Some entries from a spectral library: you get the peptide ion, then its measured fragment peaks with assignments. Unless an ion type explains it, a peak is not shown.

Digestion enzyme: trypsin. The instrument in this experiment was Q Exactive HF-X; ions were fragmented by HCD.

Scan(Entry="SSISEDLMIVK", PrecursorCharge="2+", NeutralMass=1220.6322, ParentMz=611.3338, msms=[(1047.594,151,"y9"),(934.505,999,"y8"),(847.473,252,"y7"),(718.430,138,"y6"),(603.401,94,"y5"),(490.310,103,"y4"),(445.199,111,"internal-ISED"),(375.193,45,"b4"),(360.164,50,"internal-DLM"),(359.271,131,"y3"),(332.114,53,"internal-SED"),(288.161,48,"b3"),(270.148,305,"b3-H2O"),(246.185,170,"y2"),(175.074,231,"b2"),(157.064,43,"b2-H2O"),(147.115,255,"y1"),(147.079,206,"a2"),(130.088,93,"y1-NH3"),(129.104,154,"y1-H2O"),(104.055,235,"imm M"),(102.057,60,"imm E")])
Confidence in the match: confident

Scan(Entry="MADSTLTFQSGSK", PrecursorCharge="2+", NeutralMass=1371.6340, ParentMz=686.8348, msms=[(1241.612,175,"y12"),(1170.582,553,"y11"),(1055.549,290,"y10"),(968.516,295,"y9"),(867.469,607,"y8"),(754.392,999,"y7"),(653.335,449,"y6"),(506.268,182,"y5"),(378.205,303,"y4"),(318.117,489,"b3"),(203.088,635,"b2"),(175.093,853,"a2"),(129.104,304,"y1-H2O"),(104.055,724,"imm M")])
Confidence in the match: confident

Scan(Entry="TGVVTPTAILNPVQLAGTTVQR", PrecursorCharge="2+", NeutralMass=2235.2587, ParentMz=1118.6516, msms=[(1880.089,79,"y18"),(1779.042,535,"y17"),(1580.937,98,"y15"),(1509.897,226,"y14"),(1396.810,505,"y13"),(1283.725,603,"y12"),(1169.680,999,"y11"),(1072.628,58,"y10"),(1067.624,87,"b11"),(973.557,151,"y9"),(953.579,105,"b10"),(940.550,100,"y18++"),(890.022,260,"y17++"),(845.496,172,"y8"),(840.496,177,"b9"),(822.485,70,"b9-H2O"),(732.410,251,"y7"),(727.410,172,"b8"),(709.399,105,"b8-H2O"),(661.371,277,"y6"),(610.366,150,"internal-PTAILN"),(503.300,116,"y4"),(496.320,121,"internal-PTAIL"),(458.267,293,"b5"),(440.257,301,"b5-H2O"),(430.273,118,"a5"),(412.265,53,"internal-AILN"),(402.252,56,"y3"),(383.234,200,"internal-PTAI"),(371.197,73,"internal-TPTA"),(359.197,214,"internal-GTTV"),(357.218,258,"b4"),(329.224,86,"a4"),(303.182,88,"y2"),(270.149,91,"internal-PTA"),(258.148,491,"b3"),(201.126,94,"internal-VT"),(175.122,70,"y1"),(159.079,52,"b2")])
Confidence in the match: confident

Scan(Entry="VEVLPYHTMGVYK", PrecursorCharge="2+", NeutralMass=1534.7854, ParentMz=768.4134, msms=[(1307.700,58,"y11"),(1226.651,32,"b11"),(1208.631,101,"y10"),(1127.564,20,"b10"),(1095.545,750,"y9"),(1077.535,50,"y9-H2O"),(998.495,72,"y8"),(835.426,109,"y7"),(718.878,22,"y12++"),(698.365,91,"y6"),(687.301,36,"internal-PYHTMG"),(654.358,29,"y11++"),(630.276,21,"internal-PYHTM"),(604.819,128,"y10++"),(597.317,47,"y5"),(548.277,306,"y9++"),(539.269,37,"y9-H2O++"),(499.750,22,"y8++"),(499.235,23,"internal-PYHT"),(466.273,38,"y4"),(441.276,44,"b4"),(418.217,43,"y7++"),(413.282,52,"a4"),(398.190,26,"internal-PYH"),(342.208,50,"internal-EVL"),(328.191,821,"b3"),(310.181,119,"y2"),(300.197,30,"a3"),(261.128,24,"internal-PY"),(233.132,34,"internal-PY-CO"),(229.122,999,"b2"),(213.163,48,"internal-VL"),(201.126,186,"a2"),(185.168,70,"internal-VL-CO"),(147.115,136,"y1"),(136.078,96,"imm Y"),(130.088,57,"y1-NH3"),(129.104,91,"y1-H2O"),(110.073,27,"imm H"),(102.057,21,"imm E")])
Confidence in the match: confident